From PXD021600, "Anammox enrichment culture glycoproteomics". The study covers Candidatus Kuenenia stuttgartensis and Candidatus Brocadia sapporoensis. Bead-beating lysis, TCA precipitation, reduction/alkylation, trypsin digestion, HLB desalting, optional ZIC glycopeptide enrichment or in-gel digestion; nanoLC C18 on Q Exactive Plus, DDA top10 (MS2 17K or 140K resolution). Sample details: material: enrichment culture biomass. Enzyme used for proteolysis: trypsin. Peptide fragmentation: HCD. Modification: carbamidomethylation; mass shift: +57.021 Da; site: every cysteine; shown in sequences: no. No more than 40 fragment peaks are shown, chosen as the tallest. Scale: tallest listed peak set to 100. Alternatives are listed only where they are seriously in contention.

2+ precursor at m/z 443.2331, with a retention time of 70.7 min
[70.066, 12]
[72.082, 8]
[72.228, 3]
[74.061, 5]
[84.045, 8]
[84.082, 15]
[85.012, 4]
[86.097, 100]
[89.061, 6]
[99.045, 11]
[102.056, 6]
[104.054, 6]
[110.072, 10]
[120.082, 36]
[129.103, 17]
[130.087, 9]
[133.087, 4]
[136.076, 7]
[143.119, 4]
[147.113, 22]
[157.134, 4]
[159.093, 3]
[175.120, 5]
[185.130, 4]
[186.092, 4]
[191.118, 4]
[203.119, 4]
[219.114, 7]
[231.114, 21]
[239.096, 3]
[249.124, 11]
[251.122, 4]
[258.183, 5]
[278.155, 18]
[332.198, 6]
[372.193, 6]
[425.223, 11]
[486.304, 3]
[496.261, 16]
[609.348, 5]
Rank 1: EFLAFMK (confidence 99%)
Mods: none; Formula: C43H64N8O10S; Monoisotopic mass: 884.4466 Da; Precursor error: +5.7 ppm; Backbone bonds with an ion: 5 of 6; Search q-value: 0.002; Taxon: Kuenenia stuttgartiensis
Ions assigned:
[70.066, 12] [none]
[72.082, 8] [none]
[72.228, 3] [none]
[74.061, 5] [none]
[84.045, 8] [imm(E-H2O)]
[84.082, 15] [imm(K-NH3)]
[85.012, 4] [none]
[86.097, 100] [imm(L/I)]
[89.061, 6] [none]
[99.045, 11] [none]
[102.056, 6] [a1]
[104.054, 6] [imm(M)]
[110.072, 10] [none]
[120.082, 36] [imm(F)]
[129.103, 17] [y1-H2O]
[130.087, 9] [y1-NH3]
[133.087, 4] [none]
[136.076, 7] [none]
[143.119, 4] [none]
[147.113, 22] [y1]
[157.134, 4] [int(LA-CO)]
[159.093, 3] [none]
[175.120, 5] [none]
[185.130, 4] [int(LA)]
[186.092, 4] [none]
[191.118, 4] [int(AF-CO)]
[203.119, 4] [none]
[219.114, 7] [int(AF)]
[231.114, 21] [none]
[239.096, 3] [none]
[249.124, 11] [a2]
[251.122, 4] [none]
[258.183, 5] [none]
[278.155, 18] [y2]
[332.198, 6] [int(FLA)]
[372.193, 6] [b3-H2O]
[425.223, 11] [y3]
[486.304, 3] [none]
[496.261, 16] [y4]
[609.348, 5] [y5]